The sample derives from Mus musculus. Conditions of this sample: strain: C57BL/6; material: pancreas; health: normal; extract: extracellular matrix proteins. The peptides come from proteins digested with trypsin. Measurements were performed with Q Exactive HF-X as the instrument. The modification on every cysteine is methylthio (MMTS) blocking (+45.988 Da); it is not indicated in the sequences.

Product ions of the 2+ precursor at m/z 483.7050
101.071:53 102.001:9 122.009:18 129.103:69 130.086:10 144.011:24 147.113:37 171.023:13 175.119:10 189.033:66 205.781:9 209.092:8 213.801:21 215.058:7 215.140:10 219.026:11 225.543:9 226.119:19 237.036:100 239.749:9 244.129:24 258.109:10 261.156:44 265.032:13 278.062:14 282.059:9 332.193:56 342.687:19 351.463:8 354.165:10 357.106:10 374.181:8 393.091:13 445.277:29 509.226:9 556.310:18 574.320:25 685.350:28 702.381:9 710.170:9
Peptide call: DCQEIANK (99%)
PTMs: only the fixed ones | Molecular formula: C37H63N11O15S2 | Theoretical neutral mass: 965.3947 Da | Precursor error: +0.8 ppm | Matched intensity: 65% | Bonds covered: 6 of 7 | Species: Mus musculus
Labelled peaks: Imm-Q 101.071, y1-H2O 129.103, y1-NH3 130.086, y1 147.113, a2 237.036, y2-NH3 244.129, internal QE 258.109, y2 261.156, b2 265.032, internal CQ 278.062, y3 332.193, y6-H2O++ 342.687, b3 393.091, y4 445.277, y5-H2O 556.310, y5 574.320, y6-NH3 685.350, y6 702.381